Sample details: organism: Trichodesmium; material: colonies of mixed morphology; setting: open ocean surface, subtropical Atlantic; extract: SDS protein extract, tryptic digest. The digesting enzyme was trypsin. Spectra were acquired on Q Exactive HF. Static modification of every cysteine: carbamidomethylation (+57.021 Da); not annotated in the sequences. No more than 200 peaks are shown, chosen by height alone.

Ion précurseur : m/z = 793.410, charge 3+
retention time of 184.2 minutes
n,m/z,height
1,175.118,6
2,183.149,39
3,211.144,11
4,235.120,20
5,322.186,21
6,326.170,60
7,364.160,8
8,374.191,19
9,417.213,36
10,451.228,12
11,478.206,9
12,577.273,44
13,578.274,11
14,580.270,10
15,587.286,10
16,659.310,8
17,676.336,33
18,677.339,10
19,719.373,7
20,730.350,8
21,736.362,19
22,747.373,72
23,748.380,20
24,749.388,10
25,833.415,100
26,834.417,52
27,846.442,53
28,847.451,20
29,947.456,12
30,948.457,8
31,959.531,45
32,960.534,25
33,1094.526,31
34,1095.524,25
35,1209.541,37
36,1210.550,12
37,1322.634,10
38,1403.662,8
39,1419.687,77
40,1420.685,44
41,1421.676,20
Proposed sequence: PHDNIVAVLPIDFNPGVEEFR
Posterior probability: 80%
Close rivals: PHENVVAVLPIDFNPGVEEFR 10%
More than one sequence is compatible with the scan.
Neutral mass: 2377.208 Da
Labelled peaks (best match): 175.118 (y1), 322.186 (y2), 451.228 (y3), 580.270 (y4), 736.362 (y6), 833.415 (y7), 417.213 (y7++), 947.456 (y8), 1094.526 (y9), 1209.541 (y10), 1322.634 (y11), 1419.687 (y12), 235.120 (b2), 577.273 (b5), 676.336 (b6), 747.373 (b7), 374.191 (b7++), 846.442 (b8), 959.531 (b9), 659.310 (b6-NH3), 730.350 (b7-NH3), 183.149 (int LP-CO), 211.144 (int LP), 326.170 (int PID), 578.274 (b5 isotope), 677.339 (b6 isotope), 748.380 (b7 isotope), 749.388 (b7 2nd isotope), 834.417 (y7 isotope), 847.451 (b8 isotope), 948.457 (y8 isotope), 960.534 (b9 isotope), 1095.524 (y9 isotope), 1210.550 (y10 isotope), 1420.685 (y12 isotope), 1421.676 (y12 2nd isotope)